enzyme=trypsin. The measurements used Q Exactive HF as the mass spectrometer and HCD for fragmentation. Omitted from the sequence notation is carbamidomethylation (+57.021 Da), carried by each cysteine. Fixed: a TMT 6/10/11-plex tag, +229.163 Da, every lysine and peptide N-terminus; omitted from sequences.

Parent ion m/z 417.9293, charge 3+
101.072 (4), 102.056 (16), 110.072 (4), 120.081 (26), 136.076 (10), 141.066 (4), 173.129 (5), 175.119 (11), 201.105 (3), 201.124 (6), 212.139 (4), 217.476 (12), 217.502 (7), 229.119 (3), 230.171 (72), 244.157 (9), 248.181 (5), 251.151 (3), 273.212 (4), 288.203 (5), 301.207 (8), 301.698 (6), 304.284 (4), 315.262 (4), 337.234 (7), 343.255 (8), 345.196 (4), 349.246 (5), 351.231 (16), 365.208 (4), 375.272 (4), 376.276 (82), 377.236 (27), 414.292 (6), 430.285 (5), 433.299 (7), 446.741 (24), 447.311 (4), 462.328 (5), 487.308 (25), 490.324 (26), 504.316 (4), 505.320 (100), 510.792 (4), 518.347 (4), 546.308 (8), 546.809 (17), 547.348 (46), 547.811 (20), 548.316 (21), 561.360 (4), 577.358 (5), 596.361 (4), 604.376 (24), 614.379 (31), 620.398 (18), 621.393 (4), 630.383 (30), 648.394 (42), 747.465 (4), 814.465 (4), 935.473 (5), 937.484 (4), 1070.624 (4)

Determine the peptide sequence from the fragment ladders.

Neutral precursor mass: 1250.766 Da, from m/z 417.9293 at charge 3+.

Starting from a proton (1.007), the b series reads from the N-terminus:
b1 377.236: +376.229 = F with the terminal +229.16
b2 490.324: +113.088 = L/I
b3 547.348: +57.024 = G
b4 648.394: +101.046 = T
b5 747.465: +99.071 = V
MH+ - H2O - last b ion: 486.30 = possibly E + K(+229.16)

Partial sequence: FLGTV[486.30]. L is written for L/I.

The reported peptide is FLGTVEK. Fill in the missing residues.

EK(tmt) weighs 486.300, for the gap of 486.30.
Calculated mass 1250.764 Da; observed 1250.766 Da.

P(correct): 0.99
Peak identities: 505.320 is y2 | 376.276 is y1 | 230.171 is intact tag | 547.348 is b3 | 648.394 is b4 | 630.383 is b4-H2O | 377.236 is b1 | 120.081 is F immonium | 490.324 is b2 | 487.308 is y2-H2O | 620.398 is a4 | 102.056 is E immonium | 244.157 is y2-H2O^2+ | 201.124 is int TV | 349.246 is a1 | 173.129 is int TV-CO | 462.328 is a2 | 747.465 is b5 | 229.119 is int VE